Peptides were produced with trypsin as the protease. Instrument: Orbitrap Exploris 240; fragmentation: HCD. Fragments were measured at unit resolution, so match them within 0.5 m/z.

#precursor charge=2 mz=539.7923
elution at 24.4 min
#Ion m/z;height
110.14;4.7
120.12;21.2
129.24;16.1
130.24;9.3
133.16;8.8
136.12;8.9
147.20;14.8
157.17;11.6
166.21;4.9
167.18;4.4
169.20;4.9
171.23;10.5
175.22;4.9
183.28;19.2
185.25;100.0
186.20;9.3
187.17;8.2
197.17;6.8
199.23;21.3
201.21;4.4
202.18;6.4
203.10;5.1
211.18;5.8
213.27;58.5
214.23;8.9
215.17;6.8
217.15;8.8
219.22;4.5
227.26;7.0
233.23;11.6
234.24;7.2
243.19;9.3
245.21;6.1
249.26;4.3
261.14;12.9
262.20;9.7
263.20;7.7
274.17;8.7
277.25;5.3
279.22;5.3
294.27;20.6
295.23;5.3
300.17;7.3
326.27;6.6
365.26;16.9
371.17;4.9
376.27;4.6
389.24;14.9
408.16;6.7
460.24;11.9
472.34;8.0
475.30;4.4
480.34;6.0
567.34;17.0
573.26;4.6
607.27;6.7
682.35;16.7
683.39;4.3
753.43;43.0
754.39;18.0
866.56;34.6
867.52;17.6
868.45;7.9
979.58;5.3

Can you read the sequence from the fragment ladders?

Neutral precursor mass: 1077.570 Da, from m/z 539.7923 at charge 2+.

The y-ion series, read from the C-terminus, with a start of 19.018 (water plus a proton):
y1 147.20: +128.18 = K/Q
y2 294.27: +147.07 = F
y3 365.26: +70.99 = A
y4 480.34: +115.08 = D
y5 567.34: +87.00 = S
y6 682.35: +115.01 = D
y7 753.43: +71.08 = A
y8 866.56: +113.13 = L/I
y9 979.58: +113.02 = L/I
How far from the last y ion to MH+? 99.00 = V

We read the b series from the N-terminus, starting from a proton (1.007):
b2 213.27: +212.26 = possibly D + P, or L/I + V
b3 326.27: +113.00 = L/I

The peptide that matches is VLIADSDAFK, with a calculated mass of 1077.571 Da. Caveat: nothing in these steps tells L from I or K from Q.

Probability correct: 0.99
Peak labels:
m/z 120.12: F immonium
m/z 129.24: y1-H2O
m/z 147.20: y1
m/z 185.25: a2
m/z 213.27: b2
m/z 277.25: y2-NH3
m/z 294.27: y2
m/z 326.27: b3
m/z 365.26: y3
m/z 480.34: y4
m/z 567.34: y5
m/z 682.35: y6
m/z 683.39: y6 isotope
m/z 753.43: y7
m/z 754.39: y7 isotope
m/z 866.56: y8
m/z 867.52: y8 isotope
m/z 979.58: y9